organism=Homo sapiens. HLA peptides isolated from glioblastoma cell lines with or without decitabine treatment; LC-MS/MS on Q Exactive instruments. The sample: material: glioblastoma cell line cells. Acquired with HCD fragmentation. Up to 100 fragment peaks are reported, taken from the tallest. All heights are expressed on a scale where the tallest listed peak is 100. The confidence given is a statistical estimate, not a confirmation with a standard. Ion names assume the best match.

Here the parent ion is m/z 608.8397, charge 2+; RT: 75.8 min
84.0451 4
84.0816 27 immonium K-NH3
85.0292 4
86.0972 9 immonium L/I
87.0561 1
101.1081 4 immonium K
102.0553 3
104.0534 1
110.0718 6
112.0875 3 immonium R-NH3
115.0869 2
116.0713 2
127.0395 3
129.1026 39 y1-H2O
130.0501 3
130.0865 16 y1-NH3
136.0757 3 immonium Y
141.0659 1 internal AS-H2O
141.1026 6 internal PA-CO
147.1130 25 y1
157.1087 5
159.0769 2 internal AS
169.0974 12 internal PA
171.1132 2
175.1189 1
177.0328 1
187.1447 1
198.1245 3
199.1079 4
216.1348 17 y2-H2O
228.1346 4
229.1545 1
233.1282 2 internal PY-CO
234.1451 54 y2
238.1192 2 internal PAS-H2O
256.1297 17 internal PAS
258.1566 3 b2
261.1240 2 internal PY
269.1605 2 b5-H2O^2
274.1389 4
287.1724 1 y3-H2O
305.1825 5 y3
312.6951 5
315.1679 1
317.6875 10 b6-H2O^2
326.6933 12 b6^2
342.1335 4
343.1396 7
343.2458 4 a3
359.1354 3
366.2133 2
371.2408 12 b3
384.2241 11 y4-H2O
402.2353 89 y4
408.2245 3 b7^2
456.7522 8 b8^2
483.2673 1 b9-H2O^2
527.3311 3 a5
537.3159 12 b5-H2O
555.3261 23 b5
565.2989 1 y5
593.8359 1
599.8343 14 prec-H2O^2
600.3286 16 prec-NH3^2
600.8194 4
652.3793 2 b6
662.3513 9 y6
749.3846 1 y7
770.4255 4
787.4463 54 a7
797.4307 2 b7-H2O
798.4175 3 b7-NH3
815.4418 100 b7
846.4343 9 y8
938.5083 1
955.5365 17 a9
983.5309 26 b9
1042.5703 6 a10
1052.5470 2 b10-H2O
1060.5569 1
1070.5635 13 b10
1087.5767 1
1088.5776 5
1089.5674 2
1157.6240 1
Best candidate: RTIPSPYPASK
Probability: 0.99
Other candidates: nothing close
PTMs: none
Chemical formula: C55H89N15O16
Calculated monoisotopic mass: 1215.6612 Da
Mass error: +3.0 ppm
Matched intensity: 88%
Cleavages seen: 9 of 10
Protein match: DDB1- and CUL4-associated factor 4 (DCAF4, Q8WV16)
Protein positions: 450-460
Species: Homo sapiens